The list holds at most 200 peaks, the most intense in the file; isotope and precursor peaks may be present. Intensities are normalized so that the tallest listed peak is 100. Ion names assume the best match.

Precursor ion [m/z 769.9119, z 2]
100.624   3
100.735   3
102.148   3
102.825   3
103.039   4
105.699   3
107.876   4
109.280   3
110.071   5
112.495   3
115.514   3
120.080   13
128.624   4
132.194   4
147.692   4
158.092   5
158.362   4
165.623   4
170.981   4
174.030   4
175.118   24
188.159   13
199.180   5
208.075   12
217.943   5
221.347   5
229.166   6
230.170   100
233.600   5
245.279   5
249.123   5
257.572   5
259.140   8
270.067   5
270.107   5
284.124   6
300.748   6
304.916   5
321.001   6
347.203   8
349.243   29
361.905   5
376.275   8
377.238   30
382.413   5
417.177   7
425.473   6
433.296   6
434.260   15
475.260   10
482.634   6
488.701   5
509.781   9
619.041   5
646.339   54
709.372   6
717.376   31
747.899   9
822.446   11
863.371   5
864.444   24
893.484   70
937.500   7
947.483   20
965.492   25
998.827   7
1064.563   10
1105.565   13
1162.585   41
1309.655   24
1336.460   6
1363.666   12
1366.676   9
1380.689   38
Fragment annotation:
mz,ion
175.118,y1
347.203,y3
475.260,y4
822.446,y7
893.484,y8
1105.565,y10
1162.585,y11
377.238,b1
434.260,b2
646.339,b4
717.376,b5
864.444,b6
965.492,b7
1064.563,b8
158.092,y1-NH3
259.140,y2-NH3
947.483,b7-H2O
349.243,a1
937.500,a7
249.123,FT internal
270.107,GPD internal
284.124,PDA internal
120.080,immonium F
230.170,whole tag
Candidate peptides: {"(tmt)-FGPDAFTVQATR": "99%"}
Mods: a TMT 6/10/11-plex tag on the N-terminus; Monoisotopic mass: 1537.8092 Da; Explained intensity: 63%; Backbone bonds with an ion: 9 of 11; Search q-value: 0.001; Neutral mass: 1537.809 Da; Order not fixed by the main ion series: P3-D4, A10-T11

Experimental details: Digestion enzyme: trypsin. Spectrometer: Orbitrap Fusion Lumos.